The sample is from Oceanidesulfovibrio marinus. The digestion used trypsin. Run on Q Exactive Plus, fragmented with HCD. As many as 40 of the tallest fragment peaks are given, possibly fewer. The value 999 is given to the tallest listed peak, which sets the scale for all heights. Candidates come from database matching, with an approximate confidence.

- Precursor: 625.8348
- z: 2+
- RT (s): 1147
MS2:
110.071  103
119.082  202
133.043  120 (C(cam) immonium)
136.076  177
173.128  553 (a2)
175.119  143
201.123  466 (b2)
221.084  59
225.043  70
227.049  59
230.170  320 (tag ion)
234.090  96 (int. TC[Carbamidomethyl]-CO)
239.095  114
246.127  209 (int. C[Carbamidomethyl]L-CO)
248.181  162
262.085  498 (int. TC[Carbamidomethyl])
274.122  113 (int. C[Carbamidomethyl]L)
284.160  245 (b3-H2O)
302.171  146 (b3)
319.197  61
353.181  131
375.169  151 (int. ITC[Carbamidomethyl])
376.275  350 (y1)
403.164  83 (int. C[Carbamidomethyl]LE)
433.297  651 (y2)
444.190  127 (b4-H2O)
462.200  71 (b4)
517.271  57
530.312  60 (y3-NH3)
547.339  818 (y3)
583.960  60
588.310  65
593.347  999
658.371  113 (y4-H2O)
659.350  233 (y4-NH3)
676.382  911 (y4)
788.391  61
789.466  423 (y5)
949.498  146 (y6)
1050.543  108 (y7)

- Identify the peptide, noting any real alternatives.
  SITC[Carbamidomethyl]LENGK[TMT6plex]
Chance of being right: 0.99

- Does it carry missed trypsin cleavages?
  No.

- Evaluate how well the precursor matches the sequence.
  Theory gives m/z 625.8342; the error is then +0.9 ppm.

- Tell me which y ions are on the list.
  y1, y2, y3, y4, y5, y6 and y7.

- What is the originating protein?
  Transcriptional regulator (DQK91_08620, A0A6P1ZL39), residues 64 to 72.